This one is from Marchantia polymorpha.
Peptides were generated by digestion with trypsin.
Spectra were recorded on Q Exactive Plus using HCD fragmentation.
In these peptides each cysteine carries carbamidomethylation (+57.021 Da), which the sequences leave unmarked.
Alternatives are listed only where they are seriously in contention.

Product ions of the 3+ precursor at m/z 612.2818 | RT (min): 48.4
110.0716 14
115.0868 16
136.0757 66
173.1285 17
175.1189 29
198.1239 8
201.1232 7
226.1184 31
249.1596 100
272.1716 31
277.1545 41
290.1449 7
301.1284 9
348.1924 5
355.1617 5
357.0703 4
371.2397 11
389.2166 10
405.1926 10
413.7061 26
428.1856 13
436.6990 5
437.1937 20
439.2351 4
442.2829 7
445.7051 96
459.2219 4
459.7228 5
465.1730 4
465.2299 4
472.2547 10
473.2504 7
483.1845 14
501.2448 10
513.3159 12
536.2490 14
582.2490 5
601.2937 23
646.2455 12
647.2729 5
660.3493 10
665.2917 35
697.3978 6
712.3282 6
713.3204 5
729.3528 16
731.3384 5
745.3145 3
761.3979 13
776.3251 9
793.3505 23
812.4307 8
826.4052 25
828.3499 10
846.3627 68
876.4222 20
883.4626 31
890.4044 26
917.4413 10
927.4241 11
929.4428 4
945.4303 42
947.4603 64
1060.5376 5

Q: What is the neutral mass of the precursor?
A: 1833.824 Da; that is (m/z − 1.00728) times 3.

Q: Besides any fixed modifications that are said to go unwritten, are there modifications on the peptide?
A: Yes, oxidation on M12.

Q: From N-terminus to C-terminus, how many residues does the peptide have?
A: 15 amino acid residues.

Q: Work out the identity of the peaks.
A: 110.0716 is imm H | 136.0757 is imm Y | 173.1285 is a2 | 175.1189 is y1 | 198.1239 is internal-PQ-28 | 201.1232 is b2 | 226.1184 is internal-PQ | 290.1449 is y2 | 301.1284 is internal-YH | 355.1617 is internal-PQE | 389.2166 is y3 | 413.7061 is y7-64^2+ | 436.6990 is y7-18^2+ | 437.1937 is y7-17^2+ | 445.7051 is y7^2+ | 472.2547 is y4-64 | 473.2504 is a4 | 483.1845 is internal-HTED | 501.2448 is b4 | 536.2490 is y4 | 601.2937 is y5-64 | 665.2917 is y5 | 713.3204 is b6-18 | 729.3528 is y6-64 | 731.3384 is b6 | 776.3251 is y6-17 | 793.3505 is y6 | 826.4052 is y7-64 | 828.3499 is b7-18 | 846.3627 is b7 | 890.4044 is y7 | 917.4413 is a8 | 927.4241 is b8-18 | 945.4303 is b8

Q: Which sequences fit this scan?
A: SLYHTEDVPQEM(ox)VDR
ID confidence: 0.99
Another precursor seems to contribute: YLADTM(ox)AAVPR/2 at m/z 612.31, with 272.1716 is y2 | 277.1545 is b2 | 348.1924 is b3 | 371.2397 is y3 | 513.3159 is y5 | 660.3493 is y6 | 761.3979 is y7 | 876.4222 is y8 | 947.4603 is y9 | 1060.5376 is y10